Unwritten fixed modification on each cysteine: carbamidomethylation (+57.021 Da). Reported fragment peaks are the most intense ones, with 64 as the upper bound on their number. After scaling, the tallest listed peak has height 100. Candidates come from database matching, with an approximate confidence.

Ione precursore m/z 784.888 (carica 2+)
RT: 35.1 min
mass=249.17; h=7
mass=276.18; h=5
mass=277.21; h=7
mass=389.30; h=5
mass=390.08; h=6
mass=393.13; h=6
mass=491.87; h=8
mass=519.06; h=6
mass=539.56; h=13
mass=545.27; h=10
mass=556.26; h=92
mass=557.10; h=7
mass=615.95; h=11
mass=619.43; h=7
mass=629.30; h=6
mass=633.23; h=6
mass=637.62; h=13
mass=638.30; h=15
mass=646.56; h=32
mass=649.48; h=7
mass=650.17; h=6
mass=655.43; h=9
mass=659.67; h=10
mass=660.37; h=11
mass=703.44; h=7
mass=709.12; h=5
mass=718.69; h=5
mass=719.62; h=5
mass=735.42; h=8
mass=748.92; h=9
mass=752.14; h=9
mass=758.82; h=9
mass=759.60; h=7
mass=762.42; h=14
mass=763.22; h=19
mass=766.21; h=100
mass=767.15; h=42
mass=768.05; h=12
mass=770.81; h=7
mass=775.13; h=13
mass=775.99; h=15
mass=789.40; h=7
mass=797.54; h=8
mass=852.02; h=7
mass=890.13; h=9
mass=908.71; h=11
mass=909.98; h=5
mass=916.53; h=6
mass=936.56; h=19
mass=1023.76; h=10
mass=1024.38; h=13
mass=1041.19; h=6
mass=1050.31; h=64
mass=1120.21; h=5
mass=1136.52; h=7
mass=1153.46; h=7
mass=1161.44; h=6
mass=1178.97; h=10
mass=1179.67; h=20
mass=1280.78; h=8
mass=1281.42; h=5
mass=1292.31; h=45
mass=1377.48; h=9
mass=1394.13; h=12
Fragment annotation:
545.27,y(4)
660.37,y(5)
789.40,y(6)
936.56,y(7)
1050.31,y(8)
1179.67,y(9)
1292.31,y(10)
646.56,y(10)^2
703.44,y(11)^2
277.21,b(2)
390.08,b(3)
519.06,b(4)
633.23,b(5)
1024.38,b(8)
1153.46,b(9)
1281.42,b(10)
1161.44,y(9)-H2O
762.42,b(6)-H2O
763.22,b(6)-NH3
1136.52,b(9)-NH3
1377.48,b(11)-NH3
249.17,a(2)
775.99,precursor-H2O^2
Possible identities:
1) YIIENFEDEQIR (secure, 99%)
Mods: none; Formula: C70H105N17O24; Theoretical neutral mass: 1567.7518 Da; Intensity explained: 38%; Backbone bonds with an ion: 10 of 11; Protein: Vitamin B12-dependent ribonucleotide reductase (C8U37_11010, A0A2T5IJT7); Protein positions: 279-290

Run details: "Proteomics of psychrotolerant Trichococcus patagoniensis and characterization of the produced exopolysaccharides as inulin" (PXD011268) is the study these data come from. Organism of origin: Trichococcus patagoniensis. Sample details: strain: DSM 18806T; material: cells; treatment: growth at 30 °C; extract: French press lysate, in-gel tryptic digest; fraction: gel slice a. Digestion enzyme: trypsin. Instrument: LTQ Orbitrap (fragmentation by CID). Fragment m/z values are accurate only to about 0.5.